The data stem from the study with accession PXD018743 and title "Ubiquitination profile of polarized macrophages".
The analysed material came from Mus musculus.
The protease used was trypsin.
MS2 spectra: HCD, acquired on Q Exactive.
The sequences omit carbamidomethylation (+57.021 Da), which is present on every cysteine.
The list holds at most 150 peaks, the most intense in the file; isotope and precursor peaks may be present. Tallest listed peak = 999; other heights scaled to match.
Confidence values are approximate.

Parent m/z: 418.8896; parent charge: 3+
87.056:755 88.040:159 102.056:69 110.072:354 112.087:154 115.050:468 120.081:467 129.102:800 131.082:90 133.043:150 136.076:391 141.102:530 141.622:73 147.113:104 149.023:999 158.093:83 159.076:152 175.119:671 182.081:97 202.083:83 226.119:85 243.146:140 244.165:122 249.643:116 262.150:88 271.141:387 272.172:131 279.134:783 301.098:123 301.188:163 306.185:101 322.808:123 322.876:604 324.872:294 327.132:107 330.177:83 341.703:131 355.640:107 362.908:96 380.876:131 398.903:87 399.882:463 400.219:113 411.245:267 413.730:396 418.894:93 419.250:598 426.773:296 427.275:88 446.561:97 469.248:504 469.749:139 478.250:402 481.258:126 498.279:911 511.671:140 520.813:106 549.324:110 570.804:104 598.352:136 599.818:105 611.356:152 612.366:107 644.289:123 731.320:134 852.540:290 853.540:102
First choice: GK[+114.0429]EGSALSHVR
Estimated probability: 99%
PTMs: a diglycine remnant of ubiquitin on K2 | Formula: C51H87N19O18 | Intensity explained: 31% | Bond coverage: 8 of 10 | Neutral mass: 1253.647 Da | Residues the ladder does not order: G4-S5, H9-V10
Annotated peaks:
- 175.119: y1
- 411.245: y3
- 498.279: y4
- 249.643: y4^2+
- 611.356: y5
- 306.185: y5^2+
- 341.703: y6^2+
- 413.730: y8^2+
- 478.250: y9^2+
- 399.882: y10^3+
- 158.093: y1-NH3
- 469.248: y9-H2O^2+
- 272.172: a2
- 102.056: imm. E
- 110.072: imm. H
- 112.087: imm. R-NH3
- 400.219: y10^3+ 13C
- 469.749: y9-H2O^2+ 13C